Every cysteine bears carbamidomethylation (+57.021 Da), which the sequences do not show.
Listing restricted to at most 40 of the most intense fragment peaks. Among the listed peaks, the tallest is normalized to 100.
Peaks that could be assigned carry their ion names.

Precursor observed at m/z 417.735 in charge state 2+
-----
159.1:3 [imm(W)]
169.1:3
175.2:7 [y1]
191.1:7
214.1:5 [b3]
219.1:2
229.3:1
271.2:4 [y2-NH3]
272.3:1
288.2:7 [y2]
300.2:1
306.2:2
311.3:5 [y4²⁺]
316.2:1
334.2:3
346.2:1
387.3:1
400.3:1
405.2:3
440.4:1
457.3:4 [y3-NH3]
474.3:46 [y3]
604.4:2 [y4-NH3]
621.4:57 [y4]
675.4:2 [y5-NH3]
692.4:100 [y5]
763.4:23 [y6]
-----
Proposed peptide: AAAFWLR
Certainty: confident
Alternatives: none
Chemical formula: C41H59N11O8
Theoretical neutral mass: 833.4548 Da
Explained intensity: 90%
Bonds covered: 6 of 6
Observed mass: 833.455 Da

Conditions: Recorded for this sample: run type: fraction series; organism: Candidatus Nanohaloarchaeum antarcticus with Halorubrum lacusprofundi (enrichment co-culture); material: cells (whole cell protein extract); extract: SDS-PAGE gel slice, in-gel trypsin digest; fraction: gel slice below 52 kDa. Protease: trypsin. Tandem mass spectra were obtained on Orbitrap Fusion Lumos. Low-resolution MS/MS; allow 0.5 m/z on fragment masses.